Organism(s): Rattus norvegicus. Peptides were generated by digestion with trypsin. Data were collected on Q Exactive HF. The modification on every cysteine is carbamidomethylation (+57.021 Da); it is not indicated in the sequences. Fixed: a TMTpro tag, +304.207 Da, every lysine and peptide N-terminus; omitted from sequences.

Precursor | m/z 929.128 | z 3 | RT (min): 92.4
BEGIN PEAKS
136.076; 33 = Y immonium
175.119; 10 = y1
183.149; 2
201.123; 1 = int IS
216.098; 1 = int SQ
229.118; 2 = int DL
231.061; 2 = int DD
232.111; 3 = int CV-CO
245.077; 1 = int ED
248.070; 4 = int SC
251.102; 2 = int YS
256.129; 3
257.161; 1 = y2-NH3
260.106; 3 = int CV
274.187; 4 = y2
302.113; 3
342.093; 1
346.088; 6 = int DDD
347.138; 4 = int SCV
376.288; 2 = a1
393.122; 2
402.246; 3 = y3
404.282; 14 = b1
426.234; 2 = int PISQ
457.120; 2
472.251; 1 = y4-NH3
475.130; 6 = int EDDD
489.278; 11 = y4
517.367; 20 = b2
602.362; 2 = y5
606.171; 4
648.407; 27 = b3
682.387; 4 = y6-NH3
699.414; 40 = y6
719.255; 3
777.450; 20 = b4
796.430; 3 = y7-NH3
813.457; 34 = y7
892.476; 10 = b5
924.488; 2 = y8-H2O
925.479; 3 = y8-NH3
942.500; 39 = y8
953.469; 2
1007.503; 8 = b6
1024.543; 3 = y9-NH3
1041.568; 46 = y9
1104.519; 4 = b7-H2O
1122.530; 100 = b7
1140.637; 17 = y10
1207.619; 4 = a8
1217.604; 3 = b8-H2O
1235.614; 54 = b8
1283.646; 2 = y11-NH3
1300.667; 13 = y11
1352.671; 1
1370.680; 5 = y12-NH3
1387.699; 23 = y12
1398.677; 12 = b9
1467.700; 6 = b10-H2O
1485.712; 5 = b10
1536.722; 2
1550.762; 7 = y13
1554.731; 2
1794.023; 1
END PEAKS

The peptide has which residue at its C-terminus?
R, that is, arginine.

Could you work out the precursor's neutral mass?
2784.362 Da = 3 × (m/z − 1.00728).

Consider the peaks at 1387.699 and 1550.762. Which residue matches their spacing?
The difference is 163.063, which corresponds to tyrosine (Y), residue mass 163.063.

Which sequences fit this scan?
VLMEDDDLYSCVVENPISQVR (99%)

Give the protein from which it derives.
Hepatic and glial cell adhesion molecule (Hepacam, A0A8I6B3X3), residues 207 to 227.

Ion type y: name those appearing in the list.
y1, y2, y3, y4, y5, y6, y7, y8, y9, y10, y11, y12 and y13.